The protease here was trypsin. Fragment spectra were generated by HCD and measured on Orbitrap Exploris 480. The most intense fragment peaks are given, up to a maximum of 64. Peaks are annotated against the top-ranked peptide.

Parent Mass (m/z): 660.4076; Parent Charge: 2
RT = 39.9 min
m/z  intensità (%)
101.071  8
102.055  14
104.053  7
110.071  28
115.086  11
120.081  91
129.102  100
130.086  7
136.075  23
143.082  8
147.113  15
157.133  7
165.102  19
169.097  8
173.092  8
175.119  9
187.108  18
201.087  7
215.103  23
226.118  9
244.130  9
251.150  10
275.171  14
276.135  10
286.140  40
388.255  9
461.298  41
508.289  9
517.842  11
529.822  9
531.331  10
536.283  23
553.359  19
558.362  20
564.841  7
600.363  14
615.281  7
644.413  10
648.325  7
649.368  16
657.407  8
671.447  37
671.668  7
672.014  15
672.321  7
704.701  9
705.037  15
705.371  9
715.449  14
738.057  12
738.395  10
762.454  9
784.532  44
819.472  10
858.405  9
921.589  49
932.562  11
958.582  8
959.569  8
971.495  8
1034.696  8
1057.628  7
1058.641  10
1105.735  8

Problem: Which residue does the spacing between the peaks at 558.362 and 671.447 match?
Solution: Gap of 113.085 observed, consistent with residue mass 113.084 for leucine or isoleucine (L/I).

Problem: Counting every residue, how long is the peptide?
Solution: Residues: 13.

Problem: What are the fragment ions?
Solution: 147.113 y1 +K, 275.171 y3 +GA, 388.255 y4 +L, 558.362 y6 +GL, 671.447 y7 +I, 784.532 y8 +I, 921.589 y9 +H, 461.298 y9^2, 517.842 y10^2 +L, 553.359 y11^2 +A, 215.103 b2 +DV, 286.140 b3 +A, 536.283 b5 +LH, 649.368 b6 +I, 762.454 b7 +I, 819.472 b8 +G, 932.562 b9 +L, 129.102 y1-H2O, 130.086 y1-NH3, 187.108 a2, 508.289 a5, 251.150 internal LH, 110.071 immonium H

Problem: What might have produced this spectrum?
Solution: DVALHIIGLLGAK - 99%

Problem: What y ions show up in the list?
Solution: y1, y3, y4, y6, y7, y8, y9, y10 and y11.

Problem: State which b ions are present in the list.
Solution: b2, b3, b5, b6, b7, b8 and b9.

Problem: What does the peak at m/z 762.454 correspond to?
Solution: m/z 762.454, ion b7, the first 7 residues (DVALHII), charge 1+.